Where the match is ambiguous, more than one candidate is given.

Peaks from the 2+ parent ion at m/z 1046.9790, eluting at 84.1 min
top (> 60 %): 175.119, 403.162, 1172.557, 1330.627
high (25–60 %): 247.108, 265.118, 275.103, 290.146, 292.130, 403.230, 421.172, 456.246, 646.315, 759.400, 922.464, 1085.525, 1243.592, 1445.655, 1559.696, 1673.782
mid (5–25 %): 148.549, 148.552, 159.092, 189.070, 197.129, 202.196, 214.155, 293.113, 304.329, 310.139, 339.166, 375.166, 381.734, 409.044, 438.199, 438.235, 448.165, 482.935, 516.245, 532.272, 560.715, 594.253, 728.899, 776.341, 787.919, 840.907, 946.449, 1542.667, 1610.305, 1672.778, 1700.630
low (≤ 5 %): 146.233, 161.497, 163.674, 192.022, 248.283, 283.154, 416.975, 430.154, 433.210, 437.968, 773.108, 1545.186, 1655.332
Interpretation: EYQLNDSASYYLNELDR, 0.99
Molecular formula: C91H133N23O34
Precursor error: +2.3 ppm
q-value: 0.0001
Observed mass: 2091.943 Da
Peak identities: 175.119 -> y1 +R, 290.146 -> y2 +D, 403.230 -> y3 +L, 532.272 -> y4 +E, 646.315 -> y5 +N, 759.400 -> y6 +L, 922.464 -> y7 +Y, 1085.525 -> y8 +Y, 1172.557 -> y9 +S, 1243.592 -> y10 +A, 1330.627 -> y11 +S, 1445.655 -> y12 +D, 1559.696 -> y13 +N, 1672.778 -> y14 +L, 293.113 -> b2 +EY, 421.172 -> b3 +Q, 1542.667 -> y13-NH3, 275.103 -> b2-H2O, 403.162 -> b3-H2O, 516.245 -> b4-H2O, 265.118 -> a2, 292.130 -> YQ internal

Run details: Peptides were produced with trypsin as the protease. MS instrument: Q Exactive.